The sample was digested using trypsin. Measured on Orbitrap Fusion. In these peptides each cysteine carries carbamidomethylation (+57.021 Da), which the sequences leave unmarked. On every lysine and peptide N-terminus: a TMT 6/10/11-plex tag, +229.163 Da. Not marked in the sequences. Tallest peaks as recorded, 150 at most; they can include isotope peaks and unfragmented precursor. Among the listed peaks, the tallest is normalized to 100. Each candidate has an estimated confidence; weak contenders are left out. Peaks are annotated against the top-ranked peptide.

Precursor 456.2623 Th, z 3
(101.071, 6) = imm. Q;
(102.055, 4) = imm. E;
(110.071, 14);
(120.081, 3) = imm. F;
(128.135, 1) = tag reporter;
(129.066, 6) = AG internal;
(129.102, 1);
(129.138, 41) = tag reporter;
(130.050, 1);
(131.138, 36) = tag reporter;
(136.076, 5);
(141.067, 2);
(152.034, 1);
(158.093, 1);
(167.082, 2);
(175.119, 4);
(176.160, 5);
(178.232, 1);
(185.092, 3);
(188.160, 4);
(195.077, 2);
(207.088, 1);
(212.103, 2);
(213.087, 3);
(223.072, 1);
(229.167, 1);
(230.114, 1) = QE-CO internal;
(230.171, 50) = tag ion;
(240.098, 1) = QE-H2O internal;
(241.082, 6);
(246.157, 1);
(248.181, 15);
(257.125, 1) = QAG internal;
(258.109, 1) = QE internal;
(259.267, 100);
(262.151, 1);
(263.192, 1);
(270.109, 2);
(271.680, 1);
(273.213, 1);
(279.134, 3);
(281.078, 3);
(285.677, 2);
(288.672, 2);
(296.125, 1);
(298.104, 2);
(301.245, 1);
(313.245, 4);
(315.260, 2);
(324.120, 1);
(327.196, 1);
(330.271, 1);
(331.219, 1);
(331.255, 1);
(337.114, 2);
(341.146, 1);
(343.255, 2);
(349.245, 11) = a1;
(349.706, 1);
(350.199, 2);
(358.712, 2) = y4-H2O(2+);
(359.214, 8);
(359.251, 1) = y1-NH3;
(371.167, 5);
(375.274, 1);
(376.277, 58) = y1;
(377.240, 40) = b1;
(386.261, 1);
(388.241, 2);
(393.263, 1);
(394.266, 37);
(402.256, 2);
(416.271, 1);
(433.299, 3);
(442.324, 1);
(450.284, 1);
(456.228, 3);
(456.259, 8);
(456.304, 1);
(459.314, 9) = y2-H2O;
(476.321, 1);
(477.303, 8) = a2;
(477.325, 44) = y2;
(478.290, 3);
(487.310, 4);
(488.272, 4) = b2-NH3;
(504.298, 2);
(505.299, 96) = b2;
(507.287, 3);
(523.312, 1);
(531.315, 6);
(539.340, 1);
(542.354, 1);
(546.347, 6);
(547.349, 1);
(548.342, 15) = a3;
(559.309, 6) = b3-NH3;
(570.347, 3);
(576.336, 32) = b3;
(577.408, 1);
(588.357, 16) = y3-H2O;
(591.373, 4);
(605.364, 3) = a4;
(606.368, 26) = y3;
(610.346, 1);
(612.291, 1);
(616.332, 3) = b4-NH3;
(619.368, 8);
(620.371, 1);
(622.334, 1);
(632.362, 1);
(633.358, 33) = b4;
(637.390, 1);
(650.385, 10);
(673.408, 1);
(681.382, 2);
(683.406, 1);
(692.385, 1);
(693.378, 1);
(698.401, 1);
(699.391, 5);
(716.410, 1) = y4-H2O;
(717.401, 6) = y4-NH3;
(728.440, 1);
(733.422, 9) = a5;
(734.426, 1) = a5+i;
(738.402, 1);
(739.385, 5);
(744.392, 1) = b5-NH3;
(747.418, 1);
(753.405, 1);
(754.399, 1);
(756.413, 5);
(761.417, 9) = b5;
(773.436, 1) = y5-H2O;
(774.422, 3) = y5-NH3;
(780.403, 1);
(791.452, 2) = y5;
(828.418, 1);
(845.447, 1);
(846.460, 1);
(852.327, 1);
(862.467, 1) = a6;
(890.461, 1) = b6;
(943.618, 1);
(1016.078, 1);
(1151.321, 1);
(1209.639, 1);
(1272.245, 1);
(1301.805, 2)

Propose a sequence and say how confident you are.
FQAGQETK (confidence 0.99)

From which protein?
Glycine--tRNA ligase beta subunit (glyS, P54381), residues 121 to 128.

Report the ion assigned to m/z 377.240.
m/z 377.240 is b1: the first residue (F), charge 1+.